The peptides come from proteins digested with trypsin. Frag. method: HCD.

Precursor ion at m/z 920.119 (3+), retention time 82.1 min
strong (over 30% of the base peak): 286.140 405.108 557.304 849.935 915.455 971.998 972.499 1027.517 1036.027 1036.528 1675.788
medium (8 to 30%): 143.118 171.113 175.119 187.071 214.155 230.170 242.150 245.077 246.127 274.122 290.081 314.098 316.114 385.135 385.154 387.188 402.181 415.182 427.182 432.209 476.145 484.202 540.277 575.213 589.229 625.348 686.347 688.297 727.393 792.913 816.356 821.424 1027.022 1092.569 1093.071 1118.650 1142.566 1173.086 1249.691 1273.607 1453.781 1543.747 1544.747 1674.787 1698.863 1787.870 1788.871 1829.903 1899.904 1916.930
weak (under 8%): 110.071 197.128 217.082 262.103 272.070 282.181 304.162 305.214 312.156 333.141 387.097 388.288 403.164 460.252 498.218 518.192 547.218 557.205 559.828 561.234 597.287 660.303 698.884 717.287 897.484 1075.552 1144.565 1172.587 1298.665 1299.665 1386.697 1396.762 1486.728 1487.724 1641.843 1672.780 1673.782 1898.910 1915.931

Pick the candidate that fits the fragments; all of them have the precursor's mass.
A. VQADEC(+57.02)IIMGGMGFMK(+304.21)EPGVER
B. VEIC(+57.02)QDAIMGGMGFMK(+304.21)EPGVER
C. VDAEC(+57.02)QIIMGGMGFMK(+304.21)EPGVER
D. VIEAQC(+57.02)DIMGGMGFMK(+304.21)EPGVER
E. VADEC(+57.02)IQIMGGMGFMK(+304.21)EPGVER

Choice E, VADEC(+57.02)IQIMGGMGFMK(+304.21)EPGVER.

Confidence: confident, 99%
Ions assigned:
- y1+, 175.119
- y2+, 304.162
- y4+, 460.252
- y5+, 557.304
- y6+, 686.347
- y7+, 1118.650
- y7++, 559.828
- y8+, 1249.691
- y8++, 625.348
- y9+, 1396.762
- y9++, 698.884
- y10+, 1453.781
- y10++, 727.393
- y11++, 792.913
- y12+, 1641.843
- y12++, 821.424
- y13+, 1698.863
- y13++, 849.935
- y14+, 1829.903
- y14++, 915.455
- y15++, 971.998
- y16++, 1036.027
- y17++, 1092.569
- y18++, 1172.587
- b2+, 171.113
- b3+, 286.140
- b4+, 415.182
- b5+, 575.213
- b6+, 688.297
- b7+, 816.356
- y5-NH3+, 540.277
- y16-H2O++, 1027.022
- y16-NH3++, 1027.517
- b5-H2O+, 557.205
- a2+, 143.118
- a4+, 387.188
- a5+, 547.218
- a6+, 660.303
- AD internal, 187.071
- IQ-CO internal, 214.155
- DE-CO internal, 217.082
- IQ internal, 242.150
- DE internal, 245.077
- C(+57.02)I-CO internal, 246.127
- EC(+57.02)-H2O internal, 272.070
- C(+57.02)I internal, 274.122
- EC(+57.02) internal, 290.081
- ADE internal, 316.114
- EC(+57.02)I-H2O internal, 385.154
- DEC(+57.02)-H2O internal, 387.097
- C(+57.02)IQ internal, 402.181
- EC(+57.02)I internal, 403.164
- DEC(+57.02) internal, 405.108
- ADEC(+57.02) internal, 476.145
- DEC(+57.02)I internal, 518.192
- tag ion, 305.214
- y15++ M+1, 972.499
- y16++ M+1, 1036.528
- y17++ M+1, 1093.071
- y18++ M+1, 1173.086